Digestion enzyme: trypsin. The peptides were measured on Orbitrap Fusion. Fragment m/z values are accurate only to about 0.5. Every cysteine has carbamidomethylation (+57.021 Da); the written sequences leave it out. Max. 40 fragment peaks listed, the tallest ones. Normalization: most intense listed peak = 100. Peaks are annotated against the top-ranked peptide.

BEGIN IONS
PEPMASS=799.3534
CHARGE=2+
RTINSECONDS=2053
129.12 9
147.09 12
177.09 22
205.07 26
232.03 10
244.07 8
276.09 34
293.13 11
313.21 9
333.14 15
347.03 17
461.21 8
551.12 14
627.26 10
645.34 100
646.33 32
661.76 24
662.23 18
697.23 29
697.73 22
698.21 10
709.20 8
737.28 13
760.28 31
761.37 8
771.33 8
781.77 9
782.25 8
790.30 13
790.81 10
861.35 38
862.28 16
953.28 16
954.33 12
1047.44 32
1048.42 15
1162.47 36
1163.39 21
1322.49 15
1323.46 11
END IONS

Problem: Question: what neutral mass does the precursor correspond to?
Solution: Applying (m/z − 1.00728) × 2 yields 1596.692 Da.

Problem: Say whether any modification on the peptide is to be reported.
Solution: No, none.

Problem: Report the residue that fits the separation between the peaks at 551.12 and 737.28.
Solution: A residue mass of 186.08, that of tryptophan (W), matches the observed gap of 186.16.

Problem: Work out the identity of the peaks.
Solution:
* 129.12 = y1-H2O
* 147.09 = y1
* 177.09 = a2
* 205.07 = b2
* 276.09 = y2 or b3
* 333.14 = y3
* 461.21 = y4
* 551.12 = b5
* 627.26 = y6-H2O
* 645.34 = y6
* 646.33 = y6 isotope
* 661.76 = y11 2+ or b12 2+
* 697.23 = y12 2+
* 709.20 = a6
* 737.28 = b6
* 760.28 = y7
* 761.37 = y7 isotope
* 771.33 = y13 2+
* 790.30 = parent-H2O 2+
* 861.35 = y8
* 862.28 = y8 isotope
* 953.28 = b8
* 954.33 = b8 isotope
* 1047.44 = y9
* 1048.42 = y9 isotope
* 1162.47 = y10
* 1163.39 = y10 isotope
* 1322.49 = y11 or b12

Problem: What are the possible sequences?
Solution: GFACDWTDPSKGEK
Certainty: very strong

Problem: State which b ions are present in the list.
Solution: b2, b5, b6 and b8.

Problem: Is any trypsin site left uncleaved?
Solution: 1 found, after K11.

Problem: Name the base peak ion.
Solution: What appears at m/z 645.34 is y6, namely the last 6 residues (PSKGEK), charge 1+.